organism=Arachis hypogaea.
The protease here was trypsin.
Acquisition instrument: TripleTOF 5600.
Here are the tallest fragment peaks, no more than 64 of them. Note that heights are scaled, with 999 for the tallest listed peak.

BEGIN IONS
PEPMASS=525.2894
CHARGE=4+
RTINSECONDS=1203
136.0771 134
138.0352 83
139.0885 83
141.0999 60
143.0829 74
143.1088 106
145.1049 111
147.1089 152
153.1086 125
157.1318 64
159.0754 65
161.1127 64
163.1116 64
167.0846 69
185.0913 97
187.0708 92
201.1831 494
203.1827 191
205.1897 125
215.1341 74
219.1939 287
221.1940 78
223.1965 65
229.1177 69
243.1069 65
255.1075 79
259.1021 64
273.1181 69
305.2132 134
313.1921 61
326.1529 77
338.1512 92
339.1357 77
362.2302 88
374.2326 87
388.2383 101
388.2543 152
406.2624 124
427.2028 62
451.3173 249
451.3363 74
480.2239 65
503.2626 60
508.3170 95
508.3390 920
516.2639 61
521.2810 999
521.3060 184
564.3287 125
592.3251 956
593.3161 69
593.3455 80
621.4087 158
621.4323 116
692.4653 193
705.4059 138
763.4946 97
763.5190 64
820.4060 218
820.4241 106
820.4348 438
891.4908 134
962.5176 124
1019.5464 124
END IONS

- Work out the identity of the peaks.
  521.2810 b2+; 592.3251 b3+; 508.3390 y2+; 820.4348 b5+; 451.3173 y1+; 692.4653 y4+; 705.4059 b4+; 305.2132 intact tag; 891.4908 b6+; 564.3287 a3+; 406.2624 b1+; 1019.5464 b8+; 962.5176 b7+; 621.4323 y3+; 763.4946 y5+; 187.0708 int. DA; 255.1075 int. GNT-H2O; 143.0829 int. AA; 229.1177 int. LD; 273.1181 int. GNT; 243.1069 int. AGN; 159.0754 int. DA-CO; 313.1921 int. AAIG; 503.2626 b2-H2O+

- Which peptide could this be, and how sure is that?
  [+304.2054]-TDALDAAGNTTAAIGK[+304.2054] [very strong, 99%]

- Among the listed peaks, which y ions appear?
  y1, y2, y3, y4 and y5.